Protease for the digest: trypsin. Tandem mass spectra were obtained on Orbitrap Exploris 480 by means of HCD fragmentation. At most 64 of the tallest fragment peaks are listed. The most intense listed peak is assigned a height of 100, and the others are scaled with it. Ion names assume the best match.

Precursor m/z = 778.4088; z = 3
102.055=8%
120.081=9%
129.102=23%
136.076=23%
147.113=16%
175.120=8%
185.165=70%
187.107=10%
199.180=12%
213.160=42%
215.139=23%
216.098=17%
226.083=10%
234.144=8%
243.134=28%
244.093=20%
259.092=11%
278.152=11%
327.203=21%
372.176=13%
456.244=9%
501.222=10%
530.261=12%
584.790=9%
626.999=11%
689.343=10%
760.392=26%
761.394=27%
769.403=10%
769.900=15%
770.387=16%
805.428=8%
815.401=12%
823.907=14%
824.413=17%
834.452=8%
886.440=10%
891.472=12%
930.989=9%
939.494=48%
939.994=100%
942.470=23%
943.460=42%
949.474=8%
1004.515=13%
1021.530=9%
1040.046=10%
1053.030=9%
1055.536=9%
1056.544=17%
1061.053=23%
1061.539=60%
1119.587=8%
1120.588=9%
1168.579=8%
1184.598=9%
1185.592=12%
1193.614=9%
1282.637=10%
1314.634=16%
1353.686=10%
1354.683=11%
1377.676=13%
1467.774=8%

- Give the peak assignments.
  imm E (102.055), y1-H2O (129.102), imm Y (136.076), y1 (147.113), a2 (185.165), b2 (213.160), y2 (278.152), b3 (327.203), b4 (456.244), y14-H2O++ (760.392), y14++ (769.403), y14++ iso1 (769.900), b16-H2O++ (805.428), y7 (834.452), y18-NH3++ (930.989), y18++ (939.494), y18++ iso1 (939.994), y8 (949.474), y20++ (1061.053), y10 (1119.587), y10 iso1 (1120.588), y11 (1282.637), y12 (1353.686), y12 iso1 (1354.683)

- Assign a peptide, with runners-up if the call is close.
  {"IVNEPTAAALAYGIDKANKDMK": 0.99}

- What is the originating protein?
  Chaperone protein DnaK (dnaK, A0A6N2W131, Bacteroides intestinalis), residues 166 to 187.